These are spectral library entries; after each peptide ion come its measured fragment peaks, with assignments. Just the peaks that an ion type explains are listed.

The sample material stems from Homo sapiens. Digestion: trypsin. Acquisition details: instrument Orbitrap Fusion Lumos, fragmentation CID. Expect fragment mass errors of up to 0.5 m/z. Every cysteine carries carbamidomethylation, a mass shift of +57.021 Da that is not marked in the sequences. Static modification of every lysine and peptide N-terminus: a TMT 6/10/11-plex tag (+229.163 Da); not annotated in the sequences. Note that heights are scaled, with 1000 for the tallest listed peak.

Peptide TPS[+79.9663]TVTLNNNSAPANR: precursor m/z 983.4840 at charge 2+
    303.3(54) [a1]
    331.3(260) [b1]
    440.2(64) [y4-NH3]
    457.2(241) [y4]
    497.3(145) [b3-H3PO4]
    528.3(85) [y5]
    615.3(74) [y6]
    697.4(76) [b5-H3PO4]
    798.5(50) [b6-H3PO4]
    878.3(71) [b6-H2O]
    940.4(49) [y9-NH3]
    957.3(236) [y9]
    974.5(1000) [precursor-H2O²⁺]
    1171.7(287) [y11]
    1371.9(245) [y13]
    1411.8(177) [b12-H3PO4]
    1440.7(60) [y14-H3PO4]
    1491.9(129) [b12-H2O]
    1509.8(56) [b12]
    1520.8(89) [y14-H2O]
    1537.8(932) [y15-H3PO4]
    1635.8(241) [y15]
    1694.0(57) [b15-H3PO4]
Probability correct: 95%

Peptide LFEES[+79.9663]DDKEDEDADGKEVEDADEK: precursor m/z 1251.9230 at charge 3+
    505.3(283) [y2]
    506.3(83) [y2 isotope]
    691.3(272) [y4]
    748.4(82) [b4]
    789.6(1000) [y10²⁺]
    825.1(96) [b10-H3PO4²⁺]
    882.7(399) [y12²⁺]
    932.3(137) [b6-H3PO4]
    1004.8(270) [y14²⁺]
    1040.4(308) [b14-H3PO4²⁺]
    1089.1(91) [b14²⁺ or y22³⁺]
    1145.4(110) [b7]
    1296.4(174) [b16²⁺ or y17-H2O²⁺]
    1362.5(96) [y18²⁺]
    1420.5(85) [y19²⁺]
    1426.1(84) [b19-H3PO4²⁺]
    1474.7(136) [b19²⁺ or a8]
    1568.1(85) [b21²⁺ or y21²⁺]
    1648.9(110) [b10-H3PO4]
    1649.9(139) [b10-H3PO4 isotope]
    1746.8(80) [b10]
    1764.1(272) [y12]
    1764.9(139) [y12 isotope]
    1892.8(89) [b12-H3PO4]
    1893.8(118) [b12-H3PO4 isotope]
Probability correct: 99%

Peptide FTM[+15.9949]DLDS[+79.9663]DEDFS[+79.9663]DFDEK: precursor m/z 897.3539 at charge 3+
    376.3(569) [y1]
    505.4(467) [y2]
    550.0(341) [y7-H3PO4²⁺]
    576.7(149) [b8-H3PO4²⁺]
    598.8(230) [y7²⁺]
    602.3(137) [y3-H2O]
    607.5(270) [y8-H3PO4²⁺]
    620.3(1000) [y3]
    621.4(252) [y3 isotope]
    625.4(198) [b3]
    641.5(258) [b9-H3PO4²⁺]
    656.2(120) [y8²⁺]
    672.0(115) [y9-H3PO4²⁺]
    690.5(129) [b9²⁺]
    698.8(374) [b10-H3PO4²⁺]
    740.3(175) [b4]
    748.0(293) [b10²⁺]
    767.4(338) [y4]
    768.4(131) [y4 isotope]
    772.5(146) [b11-H3PO4²⁺]
    870.5(200) [y12-H3PO4²⁺]
    882.4(220) [y5]
    913.2(204) [b13-H3PO4²⁺]
    987.1(551) [b14-H3PO4²⁺]
    1035.8(400) [b14²⁺]
    1044.8(651) [b15-H3PO4²⁺]
    1049.4(606) [y6]
    1050.4(229) [y6 isotope]
    1109.2(750) [b16-H3PO4²⁺]
    1157.5(135) [y16²⁺]
    1379.5(237) [b9]
    1380.5(215) [b9 isotope]
    1494.5(297) [b10]
    1641.7(140) [b11]
Probability correct: 99%

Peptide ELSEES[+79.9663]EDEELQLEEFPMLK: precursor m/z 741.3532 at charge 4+
    359.5(1000) [b1 or y4²⁺]
    376.3(732) [y1]
    377.4(99) [y1 isotope]
    433.0(245) [y5²⁺]
    489.4(689) [y2]
    490.4(87) [y2 isotope]
    559.3(93) [b3]
    561.8(153) [y7²⁺]
    618.6(338) [y8²⁺]
    620.4(351) [y3]
    621.4(92) [y3 isotope]
    630.4(402) [b9-H3PO4²⁺]
    682.6(601) [y9²⁺]
    688.3(108) [b4]
    695.0(479) [b10-H3PO4²⁺]
    751.4(109) [b11-H3PO4²⁺]
    800.5(453) [b11²⁺]
    803.7(180) [y11²⁺]
    815.6(261) [b12-H3PO4²⁺]
    817.4(142) [b5]
    864.6(306) [y5 or b12²⁺]
    868.0(97) [y12²⁺]
    872.0(220) [b13-H3PO4²⁺]
    921.1(721) [b13²⁺]
    936.7(144) [b14-H3PO4²⁺]
    985.7(297) [b14²⁺]
    1001.1(516) [b15-H3PO4²⁺]
    1041.2(88) [b15-H2O²⁺]
    1050.2(488) [b15²⁺]
    1123.3(286) [b17-H3PO4²⁺]
    1123.9(271) [b16²⁺]
    1486.6(113) [b10]
    1599.7(76) [b11]
    1727.7(90) [b12]
Probability correct: 99%

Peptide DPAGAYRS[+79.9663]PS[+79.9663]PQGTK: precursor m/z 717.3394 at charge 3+
    345.3(188) [b1]
    376.3(36) [y1]
    481.0(86) [b7²⁺]
    515.5(477) [b8-H3PO4²⁺]
    534.3(65) [y3]
    647.4(1000) [b10-H3PO4²⁺]
    741.5(105) [y5-H2O]
    742.4(34) [y5-H2O isotope]
    759.5(475) [y5]
    760.4(161) [y5 isotope]
    809.0(41) [b12²⁺]
    903.5(113) [y14²⁺]
    925.5(94) [y7-H3PO4]
    1023.4(74) [y7]
    1029.5(34) [b8-H3PO4]
Probability correct: 98%